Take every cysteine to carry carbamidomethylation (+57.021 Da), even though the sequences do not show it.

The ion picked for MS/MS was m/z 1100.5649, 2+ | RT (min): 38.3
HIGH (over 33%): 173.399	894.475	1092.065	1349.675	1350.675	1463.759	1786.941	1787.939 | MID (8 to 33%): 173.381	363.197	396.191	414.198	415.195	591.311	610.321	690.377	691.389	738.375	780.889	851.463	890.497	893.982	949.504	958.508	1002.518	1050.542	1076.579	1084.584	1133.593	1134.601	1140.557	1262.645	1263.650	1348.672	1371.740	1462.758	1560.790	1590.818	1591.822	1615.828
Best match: TPSQPVQISQ[+0.9840]GWSIVEVTSR
Match probability: 0.98
Modified residues: deamidation on Q10
Elemental formula: C96H154N26O33
Error: -0.9 ppm
Matched intensity: 58%
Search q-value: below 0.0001
Source protein: Foldase protein PrsA (prsA, A0A0D8FUV8)
Residues: 244-263
Organism: Ferrimicrobium acidiphilum
Measured neutral mass: 2199.115 Da
Assignments: y3 363.20, y5 591.31, y6 690.38, y8 890.50, y9 1076.58, y10 1133.59, y11 1262.65, y12 1349.68, y13 1462.76, y14 1590.82, y16 1786.94, y16++ 893.98, b4 414.20, b6 610.32, b7 738.38, b8 851.46, b4-H2O 396.19, b15-H2O 1591.82, p-NH3++ 1092.07, y10 iso1 1134.60, y11 iso1 1263.65, y12 iso1 1350.68, y13 iso1 1463.76

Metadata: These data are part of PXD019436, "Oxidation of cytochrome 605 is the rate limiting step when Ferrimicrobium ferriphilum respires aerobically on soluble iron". Organism: Ferrimicrobium acidiphilum DSM 19497. The protease used was trypsin. Spectra from Orbitrap Fusion, fragmentation method HCD.